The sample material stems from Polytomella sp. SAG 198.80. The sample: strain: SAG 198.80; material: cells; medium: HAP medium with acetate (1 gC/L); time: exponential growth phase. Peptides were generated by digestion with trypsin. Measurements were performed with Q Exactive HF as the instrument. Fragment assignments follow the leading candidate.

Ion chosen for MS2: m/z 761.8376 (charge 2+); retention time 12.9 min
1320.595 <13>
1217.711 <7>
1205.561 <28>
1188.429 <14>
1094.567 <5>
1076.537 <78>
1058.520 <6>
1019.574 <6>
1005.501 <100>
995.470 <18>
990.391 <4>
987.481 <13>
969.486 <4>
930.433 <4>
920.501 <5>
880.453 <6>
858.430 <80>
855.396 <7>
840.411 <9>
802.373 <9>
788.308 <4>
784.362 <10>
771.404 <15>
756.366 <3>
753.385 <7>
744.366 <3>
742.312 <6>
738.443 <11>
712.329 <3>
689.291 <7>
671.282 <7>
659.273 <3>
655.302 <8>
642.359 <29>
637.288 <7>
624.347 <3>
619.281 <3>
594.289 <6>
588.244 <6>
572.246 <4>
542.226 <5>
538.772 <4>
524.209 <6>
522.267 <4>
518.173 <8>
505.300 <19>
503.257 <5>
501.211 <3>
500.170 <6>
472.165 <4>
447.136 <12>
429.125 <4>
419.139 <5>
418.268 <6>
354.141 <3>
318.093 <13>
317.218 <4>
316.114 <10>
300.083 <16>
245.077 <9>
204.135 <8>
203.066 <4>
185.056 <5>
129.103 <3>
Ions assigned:
204.14 y2
317.22 y3
418.27 y4
505.30 y5
642.36 y6
771.40 y7
858.43 y8
1005.50 y9
503.26 y9++
1076.54 y10
538.77 y10++
1320.60 y12
203.07 b2
318.09 b3
447.14 b4
518.17 b5
129.10 y1-H2O
624.35 y6-H2O
753.39 y7-H2O
840.41 y8-H2O
987.48 y9-H2O
1058.52 y10-H2O
594.29 y11-H2O++
185.06 b2-H2O
300.08 b3-H2O
429.13 b4-H2O
500.17 b5-H2O
1188.43 b11-H2O
419.14 a4
245.08 internal-DE
316.11 internal-DEA
354.14 internal-SEH
501.21 internal-FSEH
Candidate: DSDEAFSEHSTLGK
Assignment confidence: 0.99
Could also be: none
PTMs: none
Formula: C63H95N17O27
Monoisotopic mass: 1521.6583 Da
Mass error: +1.5 ppm
Matched intensity: 72%
From protein: 2-isopropylmalate synthase (PPAR00522_LOCUS18002, A0A7S0VD69)
Protein positions: 542-555
Order taken from the database: D1-S2, G13-K14